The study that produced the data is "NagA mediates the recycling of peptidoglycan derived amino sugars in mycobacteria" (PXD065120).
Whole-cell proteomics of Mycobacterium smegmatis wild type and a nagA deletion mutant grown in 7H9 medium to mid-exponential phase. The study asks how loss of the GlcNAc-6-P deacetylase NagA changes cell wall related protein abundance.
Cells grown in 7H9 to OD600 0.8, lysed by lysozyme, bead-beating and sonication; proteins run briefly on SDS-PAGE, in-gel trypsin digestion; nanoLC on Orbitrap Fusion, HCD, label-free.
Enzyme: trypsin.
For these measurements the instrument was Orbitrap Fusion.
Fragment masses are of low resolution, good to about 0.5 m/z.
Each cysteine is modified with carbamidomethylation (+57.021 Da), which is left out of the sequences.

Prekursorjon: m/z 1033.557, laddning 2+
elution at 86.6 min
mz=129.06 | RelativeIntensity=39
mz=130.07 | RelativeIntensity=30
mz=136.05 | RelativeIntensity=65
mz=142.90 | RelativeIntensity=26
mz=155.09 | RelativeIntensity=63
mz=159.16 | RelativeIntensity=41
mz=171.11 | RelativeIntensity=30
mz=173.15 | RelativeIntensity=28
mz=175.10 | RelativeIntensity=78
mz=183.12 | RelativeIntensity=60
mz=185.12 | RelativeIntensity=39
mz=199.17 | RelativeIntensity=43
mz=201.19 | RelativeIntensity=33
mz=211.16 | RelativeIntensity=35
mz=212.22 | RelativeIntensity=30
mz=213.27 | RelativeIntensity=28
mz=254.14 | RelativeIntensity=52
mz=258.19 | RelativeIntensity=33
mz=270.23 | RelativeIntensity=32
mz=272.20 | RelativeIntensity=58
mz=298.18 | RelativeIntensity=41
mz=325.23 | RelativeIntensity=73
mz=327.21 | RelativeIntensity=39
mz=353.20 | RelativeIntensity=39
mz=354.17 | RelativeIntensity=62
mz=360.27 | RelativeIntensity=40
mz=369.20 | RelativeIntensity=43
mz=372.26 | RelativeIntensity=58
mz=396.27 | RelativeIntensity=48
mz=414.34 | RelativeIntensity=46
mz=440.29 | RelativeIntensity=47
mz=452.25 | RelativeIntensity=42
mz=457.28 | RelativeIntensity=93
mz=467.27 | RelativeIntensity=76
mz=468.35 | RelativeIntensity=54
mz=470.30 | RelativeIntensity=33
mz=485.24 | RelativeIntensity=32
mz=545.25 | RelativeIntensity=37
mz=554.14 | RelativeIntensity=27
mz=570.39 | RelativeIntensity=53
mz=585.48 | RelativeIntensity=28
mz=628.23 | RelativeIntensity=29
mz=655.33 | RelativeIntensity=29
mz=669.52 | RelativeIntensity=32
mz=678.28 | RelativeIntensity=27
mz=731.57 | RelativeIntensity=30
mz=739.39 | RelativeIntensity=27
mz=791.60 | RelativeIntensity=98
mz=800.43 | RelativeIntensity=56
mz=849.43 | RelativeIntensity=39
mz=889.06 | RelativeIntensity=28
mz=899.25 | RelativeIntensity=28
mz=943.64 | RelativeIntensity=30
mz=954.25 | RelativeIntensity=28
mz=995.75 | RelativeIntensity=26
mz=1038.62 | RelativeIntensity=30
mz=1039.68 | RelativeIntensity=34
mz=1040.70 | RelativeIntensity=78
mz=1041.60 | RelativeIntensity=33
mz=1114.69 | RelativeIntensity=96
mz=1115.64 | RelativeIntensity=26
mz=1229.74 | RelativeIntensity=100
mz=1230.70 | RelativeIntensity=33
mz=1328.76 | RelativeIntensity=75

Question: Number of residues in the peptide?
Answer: Number of residues: 22.

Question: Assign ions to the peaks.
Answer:
175.10 → y_1
272.20 → y_2
457.28 → y_4
570.39 → y_5
669.52 → y_6
1114.69 → y_11
1229.74 → y_12
1328.76 → y_13
791.60 → y_16 2+
372.26 → b_5
485.24 → b_6
467.27 → b_6-H2O
1115.64 → y_11 iso1
1230.70 → y_12 iso1

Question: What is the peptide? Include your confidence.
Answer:
- AAATGLPGVVDGGTMVVIQGPR: 0.98

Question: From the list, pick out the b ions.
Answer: b5 and b6.

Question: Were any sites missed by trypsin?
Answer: The peptide contains none.